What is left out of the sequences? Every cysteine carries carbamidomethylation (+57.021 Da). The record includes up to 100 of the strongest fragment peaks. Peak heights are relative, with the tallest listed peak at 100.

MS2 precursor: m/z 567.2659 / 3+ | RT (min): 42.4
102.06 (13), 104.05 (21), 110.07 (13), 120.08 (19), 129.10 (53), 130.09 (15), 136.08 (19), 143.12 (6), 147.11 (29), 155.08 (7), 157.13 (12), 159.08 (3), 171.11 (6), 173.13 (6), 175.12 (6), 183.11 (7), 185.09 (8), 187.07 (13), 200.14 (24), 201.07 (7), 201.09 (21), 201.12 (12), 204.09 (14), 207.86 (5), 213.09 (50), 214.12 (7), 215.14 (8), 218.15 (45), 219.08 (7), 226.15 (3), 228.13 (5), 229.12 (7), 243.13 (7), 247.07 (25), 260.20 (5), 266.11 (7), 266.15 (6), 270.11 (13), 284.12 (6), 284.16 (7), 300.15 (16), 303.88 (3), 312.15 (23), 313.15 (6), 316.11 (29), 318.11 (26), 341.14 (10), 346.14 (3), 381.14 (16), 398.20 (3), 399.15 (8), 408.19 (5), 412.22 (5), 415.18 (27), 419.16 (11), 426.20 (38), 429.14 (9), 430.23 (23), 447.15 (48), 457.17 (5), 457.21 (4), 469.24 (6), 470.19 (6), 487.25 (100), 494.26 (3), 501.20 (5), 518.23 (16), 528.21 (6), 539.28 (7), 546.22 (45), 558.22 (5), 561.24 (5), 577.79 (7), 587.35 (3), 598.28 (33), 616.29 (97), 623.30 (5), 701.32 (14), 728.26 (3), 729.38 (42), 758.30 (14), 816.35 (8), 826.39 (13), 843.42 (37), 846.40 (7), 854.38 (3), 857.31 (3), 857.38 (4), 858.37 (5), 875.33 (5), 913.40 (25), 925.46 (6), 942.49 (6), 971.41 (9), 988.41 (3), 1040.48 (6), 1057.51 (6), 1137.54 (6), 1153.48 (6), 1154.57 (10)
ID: MDAEVPDVNIEGPDAK
How sure: almost certain, 99%
Competing matches: nothing close
PTMs: none | Intensity explained: 79% | Organism: Homo sapiens | Stretches of unproven order: M1-D2, P13-D14
Fragment ions: {"102.06": "imm(E)", "104.05": "imm(M)", "129.10": "y1-H2O", "130.09": "y1-NH3", "147.11": "y1", "155.08": "int. GP", "159.08": "int. DA-CO", "185.09": "int. PD-CO", "187.07": "int. DA", "200.14": "y2-H2O", "201.09": "int. AE", "201.12": "y2-NH3", "213.09": "int. PD", "214.12": "int. VN", "215.14": "int. IE-CO", "218.15": "y2", "219.08": "a2", "228.13": "int. NI", "229.12": "int. EV", "243.13": "int. IE", "247.07": "b2", "266.11": "int. EGP-H2O", "270.11": "int. GPD", "284.12": "int. EGP", "300.15": "int. AEV", "312.15": "int. VPD", "316.11": "int. DAE", "318.11": "b3", "341.14": "int. GPDA", "399.15": "int. EGPD", "412.22": "y4-H2O", "415.18": "int. DAEV", "419.16": "a4", "426.20": "int. PDVN", "429.14": "b4-H2O", "430.23": "y4", "447.15": "b4", "469.24": "y5-H2O", "487.25": "y5", "518.23": "a5", "528.21": "b5-H2O", "539.28": "int. PDVNI", "546.22": "b5", "577.79": "y11²⁺", "598.28": "y6-H2O", "616.29": "y6", "729.38": "y7", "758.30": "b7", "826.39": "y8-NH3", "843.42": "y8", "925.46": "y9-NH3", "942.49": "y9", "971.41": "b9", "1040.48": "y10-NH3", "1057.51": "y10", "1137.54": "y11-NH3", "1154.57": "y11"}

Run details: Taxonomy: Homo sapiens. Sample details: material: right atrium biopsy; clinical group: mitral valve regurgitation; fraction: 3. Protease for the digest: trypsin. Spectra were acquired by HCD fragmentation; the instrument was Q Exactive.